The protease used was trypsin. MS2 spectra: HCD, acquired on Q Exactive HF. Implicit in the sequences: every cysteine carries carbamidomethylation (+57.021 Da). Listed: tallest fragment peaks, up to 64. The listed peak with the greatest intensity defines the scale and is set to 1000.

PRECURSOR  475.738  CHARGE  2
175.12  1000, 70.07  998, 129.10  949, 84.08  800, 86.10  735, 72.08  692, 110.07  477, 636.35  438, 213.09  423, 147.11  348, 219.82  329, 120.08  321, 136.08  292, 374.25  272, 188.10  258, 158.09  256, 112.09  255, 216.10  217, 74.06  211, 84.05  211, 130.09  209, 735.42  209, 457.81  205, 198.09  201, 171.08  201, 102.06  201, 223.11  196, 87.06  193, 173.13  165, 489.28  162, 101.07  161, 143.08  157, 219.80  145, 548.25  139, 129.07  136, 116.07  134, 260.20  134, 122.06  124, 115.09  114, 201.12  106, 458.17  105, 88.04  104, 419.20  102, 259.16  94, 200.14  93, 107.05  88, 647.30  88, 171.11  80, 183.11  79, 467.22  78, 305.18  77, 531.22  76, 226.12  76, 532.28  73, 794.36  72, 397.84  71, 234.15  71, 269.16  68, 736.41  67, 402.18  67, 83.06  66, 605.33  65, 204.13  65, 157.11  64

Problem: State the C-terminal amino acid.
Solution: R, that is, arginine.

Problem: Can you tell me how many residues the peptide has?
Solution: The peptide is 7 residues long.

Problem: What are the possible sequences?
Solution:
#1 RFDEVER	0.98

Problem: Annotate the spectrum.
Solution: {"y1+": 175.12, "immonium V": 72.08, "immonium F": 120.08, "y1-NH3+": 158.09, "immonium R-NH3": 112.09, "immonium E-H2O": 84.05, "immonium E": 102.06, "b4+": 548.25, "immonium D": 88.04, "b3+": 419.20, "b5+": 647.30, "p-NH3++": 467.22, "b4-NH3+": 531.22, "y4+": 532.28, "y6+": 794.36, "b3-NH3+": 402.18, "y1-H2O+": 157.11}

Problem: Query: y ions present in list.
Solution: y1, y4 and y6.

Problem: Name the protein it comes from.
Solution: V-type proton ATPase subunit a, Golgi isoform (STV1, P37296), residues 60 to 66.

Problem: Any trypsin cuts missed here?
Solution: Cleavage was missed after R1, for a total of 1.